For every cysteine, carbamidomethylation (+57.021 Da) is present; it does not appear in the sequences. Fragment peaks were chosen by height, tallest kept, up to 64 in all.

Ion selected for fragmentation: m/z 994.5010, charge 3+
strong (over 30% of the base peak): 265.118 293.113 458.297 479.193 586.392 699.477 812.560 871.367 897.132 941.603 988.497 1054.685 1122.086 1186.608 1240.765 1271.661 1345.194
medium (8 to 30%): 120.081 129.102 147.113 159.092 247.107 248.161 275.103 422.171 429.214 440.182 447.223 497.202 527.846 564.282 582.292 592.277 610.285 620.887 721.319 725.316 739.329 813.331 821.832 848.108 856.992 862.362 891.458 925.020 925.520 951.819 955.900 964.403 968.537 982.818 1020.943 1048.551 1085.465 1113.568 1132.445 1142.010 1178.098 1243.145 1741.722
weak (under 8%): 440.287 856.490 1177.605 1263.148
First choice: EYFGLEFCSHSGNNVWLELLKPITK
ID confidence: 99%
Other contenders: none
Modifications: only the fixed ones; Elemental formula: C138H205N33O39S; Monoisotopic mass: 2980.4793 Da; Error: +0.6 ppm; Observed mass: 2980.481 Da; Residues the ladder does not order: E1-Y2, S11-N14, P22-I23
Fragment assignments:
ion	m/z
imm F	120.081
y1-H2O+	129.102
y1+	147.113
imm W	159.092
y2+	248.161
a2+	265.118
b2-H2O+	275.103
b2+	293.113
b3-H2O+	422.171
int. WLE	429.214
b3+	440.182
y4-H2O+	440.287
int. FGLE	447.223
y4+	458.297
b4-H2O+	479.193
b4+	497.202
y9++	527.846
a5+	582.292
y5+	586.392
b5-H2O+	592.277
b5+	610.285
y10++	620.887
y6+	699.477
b6-H2O+	721.319
b6+	739.329
y7+	812.560
b14++	821.832
y22+++	848.108
y15++	856.490
y15++ iso1	856.992
b15-H2O++	862.362
b15++	871.367
y23+++	897.132
y16++	925.020
y16++ iso1	925.520
y8+	941.603
b16-NH3++	955.900
b16++	964.403
y17++	968.537
p-H2O+++	988.497
b17++	1020.943
y18++	1048.551
y9+	1054.685
b18++	1085.465
y19-NH3++	1113.568
y19++	1122.086
b19++	1142.010
y20-H2O++	1177.605
y20-NH3++	1178.098
y20++	1186.608
y10+	1240.765
y21++	1243.145
y22-NH3++	1263.148
y22++	1271.661
y23++	1345.194
b15+	1741.722

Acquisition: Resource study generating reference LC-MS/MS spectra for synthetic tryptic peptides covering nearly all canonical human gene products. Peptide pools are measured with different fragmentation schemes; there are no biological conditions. The sample: run type: standard. Which fragmentation method? HCD. Source: synthetic peptides.